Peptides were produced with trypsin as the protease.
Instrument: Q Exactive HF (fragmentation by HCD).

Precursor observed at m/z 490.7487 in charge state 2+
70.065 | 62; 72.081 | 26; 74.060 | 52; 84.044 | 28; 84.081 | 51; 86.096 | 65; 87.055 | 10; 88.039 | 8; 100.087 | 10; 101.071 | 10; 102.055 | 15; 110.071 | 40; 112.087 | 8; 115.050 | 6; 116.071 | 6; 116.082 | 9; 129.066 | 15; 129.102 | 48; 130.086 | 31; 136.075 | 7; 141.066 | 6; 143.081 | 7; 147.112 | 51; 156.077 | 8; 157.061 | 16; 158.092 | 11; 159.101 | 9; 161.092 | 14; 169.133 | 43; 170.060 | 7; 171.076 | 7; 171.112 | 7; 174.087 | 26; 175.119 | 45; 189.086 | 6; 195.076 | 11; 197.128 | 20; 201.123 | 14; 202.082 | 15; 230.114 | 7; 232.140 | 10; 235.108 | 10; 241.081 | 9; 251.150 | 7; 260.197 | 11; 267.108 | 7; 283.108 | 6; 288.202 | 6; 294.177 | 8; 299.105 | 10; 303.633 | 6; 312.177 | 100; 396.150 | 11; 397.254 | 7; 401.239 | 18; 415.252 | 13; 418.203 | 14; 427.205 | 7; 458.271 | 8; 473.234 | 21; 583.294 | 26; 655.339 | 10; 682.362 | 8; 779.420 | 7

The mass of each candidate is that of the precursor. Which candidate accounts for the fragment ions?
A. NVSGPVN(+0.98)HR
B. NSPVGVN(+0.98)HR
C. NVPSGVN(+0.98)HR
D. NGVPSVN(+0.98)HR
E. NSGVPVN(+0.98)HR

Chosen: B (NSPVGVN(+0.98)HR).

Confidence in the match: 99%
Labelled peaks:
m/z 175.119: y1
m/z 312.177: y2
m/z 427.205: y3
m/z 583.294: y5
m/z 682.362: y6
m/z 779.420: y7
m/z 202.082: b2
m/z 158.092: y1-NH3
m/z 87.055: a1
m/z 174.087: a2
m/z 70.065: imm P
m/z 72.081: imm V
m/z 110.071: imm H
m/z 112.087: imm R-NH3